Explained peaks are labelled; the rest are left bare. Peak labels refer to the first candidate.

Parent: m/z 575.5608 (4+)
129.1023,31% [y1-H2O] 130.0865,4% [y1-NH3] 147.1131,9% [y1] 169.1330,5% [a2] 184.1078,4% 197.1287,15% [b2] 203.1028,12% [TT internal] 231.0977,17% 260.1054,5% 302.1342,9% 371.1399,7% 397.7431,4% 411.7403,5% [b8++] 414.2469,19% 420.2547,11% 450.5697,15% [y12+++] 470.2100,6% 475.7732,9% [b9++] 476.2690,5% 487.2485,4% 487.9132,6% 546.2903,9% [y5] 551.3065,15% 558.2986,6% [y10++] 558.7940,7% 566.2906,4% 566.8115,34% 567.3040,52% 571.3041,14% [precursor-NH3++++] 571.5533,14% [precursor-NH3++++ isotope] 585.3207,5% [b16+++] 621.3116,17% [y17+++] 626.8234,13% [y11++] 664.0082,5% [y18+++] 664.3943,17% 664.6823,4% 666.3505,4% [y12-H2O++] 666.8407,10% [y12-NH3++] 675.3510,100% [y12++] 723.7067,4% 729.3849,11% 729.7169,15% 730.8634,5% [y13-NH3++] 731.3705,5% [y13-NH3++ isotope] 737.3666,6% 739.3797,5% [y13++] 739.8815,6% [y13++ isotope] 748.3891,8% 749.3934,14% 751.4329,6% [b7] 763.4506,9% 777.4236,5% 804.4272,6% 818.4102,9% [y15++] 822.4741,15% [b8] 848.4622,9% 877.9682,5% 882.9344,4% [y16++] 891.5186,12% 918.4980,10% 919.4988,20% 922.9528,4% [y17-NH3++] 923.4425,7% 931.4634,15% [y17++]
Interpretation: (+26)-LGIKPESAQPHRPTTNPNTSK - low
Neutral mass: 2298.214 Da

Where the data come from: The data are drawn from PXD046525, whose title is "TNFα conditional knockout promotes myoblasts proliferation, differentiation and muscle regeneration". Taxonomy: Mus musculus. Conditions of this sample: material: primary myoblasts; genotype: floxed control (Tnf flox); time: 2 days differentiation; extract: nuclear protein fraction. Digestion of the proteins employed trypsin. Fragment spectra were generated by HCD and measured on Orbitrap Exploris 480.